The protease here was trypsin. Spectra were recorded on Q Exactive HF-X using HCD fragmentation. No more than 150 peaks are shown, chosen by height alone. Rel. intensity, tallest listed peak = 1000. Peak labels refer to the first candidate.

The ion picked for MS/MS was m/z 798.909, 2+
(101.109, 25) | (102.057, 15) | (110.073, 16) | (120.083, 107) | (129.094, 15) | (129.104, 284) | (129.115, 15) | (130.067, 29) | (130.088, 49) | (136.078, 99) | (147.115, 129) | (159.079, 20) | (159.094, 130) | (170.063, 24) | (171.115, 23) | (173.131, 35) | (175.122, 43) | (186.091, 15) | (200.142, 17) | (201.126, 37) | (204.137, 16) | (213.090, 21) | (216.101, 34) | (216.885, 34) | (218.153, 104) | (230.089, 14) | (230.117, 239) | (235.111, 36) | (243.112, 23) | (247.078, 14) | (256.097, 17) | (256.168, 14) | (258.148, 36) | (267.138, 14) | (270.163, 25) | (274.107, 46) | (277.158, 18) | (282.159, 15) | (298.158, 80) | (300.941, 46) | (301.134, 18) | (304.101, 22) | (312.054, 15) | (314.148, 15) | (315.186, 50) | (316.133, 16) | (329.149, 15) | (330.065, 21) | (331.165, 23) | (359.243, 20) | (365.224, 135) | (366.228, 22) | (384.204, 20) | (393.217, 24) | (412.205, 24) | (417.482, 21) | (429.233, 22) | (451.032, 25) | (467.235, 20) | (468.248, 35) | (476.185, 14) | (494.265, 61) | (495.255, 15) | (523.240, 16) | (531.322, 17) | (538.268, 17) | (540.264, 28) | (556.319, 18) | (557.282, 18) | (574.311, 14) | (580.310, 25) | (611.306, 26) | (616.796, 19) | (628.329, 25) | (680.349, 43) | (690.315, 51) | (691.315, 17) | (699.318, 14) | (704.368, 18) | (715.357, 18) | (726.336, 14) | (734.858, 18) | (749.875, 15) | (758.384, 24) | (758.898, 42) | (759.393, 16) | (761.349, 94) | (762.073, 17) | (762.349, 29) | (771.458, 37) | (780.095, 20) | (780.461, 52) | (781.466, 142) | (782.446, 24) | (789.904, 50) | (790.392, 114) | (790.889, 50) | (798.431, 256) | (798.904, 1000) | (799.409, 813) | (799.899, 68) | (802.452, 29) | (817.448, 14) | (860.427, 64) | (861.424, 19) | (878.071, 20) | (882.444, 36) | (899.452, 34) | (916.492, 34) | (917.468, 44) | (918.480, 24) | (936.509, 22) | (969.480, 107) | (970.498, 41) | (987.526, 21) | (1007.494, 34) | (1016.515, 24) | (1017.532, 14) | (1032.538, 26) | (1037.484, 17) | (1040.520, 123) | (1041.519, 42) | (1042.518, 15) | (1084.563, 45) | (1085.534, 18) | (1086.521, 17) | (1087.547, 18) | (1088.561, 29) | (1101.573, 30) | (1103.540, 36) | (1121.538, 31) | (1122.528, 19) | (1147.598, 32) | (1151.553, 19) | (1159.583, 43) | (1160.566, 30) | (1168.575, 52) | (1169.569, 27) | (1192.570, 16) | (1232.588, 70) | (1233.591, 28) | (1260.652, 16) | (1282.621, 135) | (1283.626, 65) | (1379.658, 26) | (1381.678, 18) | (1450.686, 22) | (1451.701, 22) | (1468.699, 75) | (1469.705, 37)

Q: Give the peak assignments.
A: a1 = 101.109 | immonium E = 102.057 | immonium F = 120.083 | y1-H2O = 129.104 | y1-NH3 = 130.088 | y1 = 147.115 | int. AS = 159.079 | immonium W = 159.094 | y2-H2O = 200.142 | y2-NH3 = 201.126 | y2 = 218.153 | int. NQ = 243.112 | b2-NH3 = 298.158 | int. WN = 301.134 | int. NQA = 314.148 | b2 = 315.186 | int. WE = 316.133 | y3 = 365.224 | y3 13C = 366.228 | b3-NH3 = 412.205 | b3 = 429.233 | y4 = 494.265 | b4-NH3 = 540.264 | b4 = 557.282 | b5-NH3 = 611.306 | b10++ = 616.796 | b5 = 628.329 | y5 = 680.349 | b6 = 715.357 | y12-NH3++ = 726.336 | y12++ = 734.858 | precursor-H2O++ = 789.904 | precursor-NH3++ = 790.392 | precursor-NH3++ 13C = 790.889 | precursor++ = 798.904 | precursor++ 13C = 799.409 | y7 = 882.444 | b8-H2O = 899.452 | b8 = 917.468 | y8 = 969.480 | y9 = 1040.520 | y9 13C = 1041.519 | y9 13C2 = 1042.518 | b9-H2O = 1085.534 | b9-NH3 = 1086.521 | b9 = 1103.540 | y10-NH3 = 1151.553 | y10 = 1168.575 | y10 13C = 1169.569 | b10 = 1232.588 | b10 13C = 1233.591 | y11 = 1282.621 | y11 13C = 1283.626 | b11 = 1379.658 | b12 = 1450.686 | b12 13C = 1451.701 | y12 = 1468.699 | y12 13C = 1469.705

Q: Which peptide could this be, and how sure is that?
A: KWNQASTTWEFAK
Probability correct: 0.90

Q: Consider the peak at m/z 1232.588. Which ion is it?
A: Identity of m/z 1232.588: b10 - the first 10 residues (KWNQASTTWE), charge 1+.

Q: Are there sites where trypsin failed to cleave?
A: Missed cleavage count: 1; located after K1.